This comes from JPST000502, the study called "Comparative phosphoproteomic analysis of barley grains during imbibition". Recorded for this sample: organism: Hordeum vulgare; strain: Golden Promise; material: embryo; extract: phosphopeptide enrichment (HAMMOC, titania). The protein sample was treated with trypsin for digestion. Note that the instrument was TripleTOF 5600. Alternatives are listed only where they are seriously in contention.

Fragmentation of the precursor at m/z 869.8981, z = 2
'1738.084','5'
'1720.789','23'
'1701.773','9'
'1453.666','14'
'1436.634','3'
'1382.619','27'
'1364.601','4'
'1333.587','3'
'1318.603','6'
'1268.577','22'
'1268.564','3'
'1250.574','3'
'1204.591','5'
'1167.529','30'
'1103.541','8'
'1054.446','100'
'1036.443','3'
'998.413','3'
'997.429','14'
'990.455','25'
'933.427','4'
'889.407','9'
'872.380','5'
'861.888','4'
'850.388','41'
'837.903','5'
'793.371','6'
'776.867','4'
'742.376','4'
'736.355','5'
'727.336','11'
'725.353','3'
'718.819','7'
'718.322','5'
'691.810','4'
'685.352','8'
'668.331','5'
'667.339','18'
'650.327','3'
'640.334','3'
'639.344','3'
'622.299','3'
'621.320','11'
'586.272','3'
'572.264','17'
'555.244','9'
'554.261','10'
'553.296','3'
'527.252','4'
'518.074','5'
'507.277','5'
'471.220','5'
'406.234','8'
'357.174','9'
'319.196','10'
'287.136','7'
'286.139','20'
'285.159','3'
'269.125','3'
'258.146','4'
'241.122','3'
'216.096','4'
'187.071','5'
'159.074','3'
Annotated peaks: 159.07 -> a2 | 187.07 -> b2 | 216.10 -> internal-NT | 258.15 -> a3 | 269.13 -> internal-ANT-H2O | 286.14 -> b3 | 287.14 -> internal-ANT | 319.20 -> y3 | 357.17 -> b4 | 406.23 -> y4 | 471.22 -> b5 | 507.28 -> y5 | 554.26 -> b6-H2O | 555.24 -> b6-NH3 | 572.26 -> b6 | 621.32 -> y6 | 667.34 -> b7-H2O | 668.33 -> b7-NH3 | 685.35 -> b7 | 691.81 -> y14 2+ | 718.32 -> y7-H2O | 718.82 -> y15-NH3 2+ | 725.35 -> b8-NH3 | 727.34 -> y15 2+ | 736.36 -> y7 | 742.38 -> b8 | 776.87 -> y16 2+ | 793.37 -> y8 | 837.90 -> prec-CH4SO 2+ | 850.39 -> y9 | 872.38 -> b9-NH3 | 889.41 -> b9 | 933.43 -> y10-CH4SO | 997.43 -> y10 | 1036.44 -> y11-H2O | 1054.45 -> y11 | 1167.53 -> y12 | 1250.57 -> y13-H2O | 1268.58 -> y13 | 1333.59 -> b14 | 1364.60 -> y14-H2O | 1382.62 -> y14 | 1436.63 -> y15-NH3 | 1453.67 -> y15
Candidate: DAVANTLGM(ox)GGDNTSTAK - low, 50%; or DAVANTLGM(ox)GGDNTSATK - low, 45%
Neutral mass: 1737.782 Da